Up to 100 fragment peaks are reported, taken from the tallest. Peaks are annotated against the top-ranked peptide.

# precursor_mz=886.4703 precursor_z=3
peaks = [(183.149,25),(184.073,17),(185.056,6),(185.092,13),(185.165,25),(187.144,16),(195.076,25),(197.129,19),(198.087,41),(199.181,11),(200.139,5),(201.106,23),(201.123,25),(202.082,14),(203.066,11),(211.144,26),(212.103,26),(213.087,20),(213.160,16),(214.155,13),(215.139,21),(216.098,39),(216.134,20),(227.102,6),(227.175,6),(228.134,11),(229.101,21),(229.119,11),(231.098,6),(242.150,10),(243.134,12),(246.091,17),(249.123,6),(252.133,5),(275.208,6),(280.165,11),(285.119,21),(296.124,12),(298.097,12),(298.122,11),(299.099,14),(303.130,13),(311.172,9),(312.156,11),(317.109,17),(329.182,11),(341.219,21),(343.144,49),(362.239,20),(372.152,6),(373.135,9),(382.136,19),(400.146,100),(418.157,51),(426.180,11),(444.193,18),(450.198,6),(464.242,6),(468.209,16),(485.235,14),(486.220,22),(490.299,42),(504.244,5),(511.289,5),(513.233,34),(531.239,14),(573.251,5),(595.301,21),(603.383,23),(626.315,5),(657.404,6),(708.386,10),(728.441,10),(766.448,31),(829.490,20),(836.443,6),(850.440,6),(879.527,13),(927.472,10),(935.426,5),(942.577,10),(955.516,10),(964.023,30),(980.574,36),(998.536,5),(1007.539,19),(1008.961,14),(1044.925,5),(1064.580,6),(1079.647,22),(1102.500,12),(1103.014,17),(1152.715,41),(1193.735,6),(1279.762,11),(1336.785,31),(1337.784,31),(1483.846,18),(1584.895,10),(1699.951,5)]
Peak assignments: 185.056 = b2-H2O | 198.087 = GAS-H2O internal | 203.066 = b2 | 216.098 = GAS internal | 242.150 = LGA internal | 275.208 = y2 | 285.119 = SNT-H2O internal | 299.099 = b3-H2O | 303.130 = SNT internal | 311.172 = NTL-H2O internal | 317.109 = b3 | 329.182 = NTL internal | 343.144 = PMN internal | 362.239 = y3 | 400.146 = b4-H2O | 418.157 = b4 | 444.193 = PMNT internal | 490.299 = y5 | 513.233 = b5-H2O | 531.239 = b5 | 603.383 = y6 | 626.315 = b6-H2O | 766.448 = y7 | 879.527 = y8 | 955.516 = y18-NH3++ | 964.023 = y18++ | 980.574 = y9 | 998.536 = y19-H2O++ | 1007.539 = y19++ | 1079.647 = y10 | 1279.762 = y12 | 1336.785 = y13 | 1337.784 = y13 M+1 | 1483.846 = y14 | 1584.895 = y15
Best hit: DSNTLLSPMNTFGSLVTLYLGASKK [confident, 99%]
Mods: none
Explained intensity: 48%
Backbone bonds with an ion: 18 of 24
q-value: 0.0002
Neutral mass: 2656.389 Da
Order taken from the database: D1-S2, P8-N10, S14-L15, G21-A22

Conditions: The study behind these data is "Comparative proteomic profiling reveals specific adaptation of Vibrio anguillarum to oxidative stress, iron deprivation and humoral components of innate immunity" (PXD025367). Sample details: organism: Vibrio anguillarum. Digestion protease: trypsin. Mass spectrometer Q Exactive, fragmentation HCD.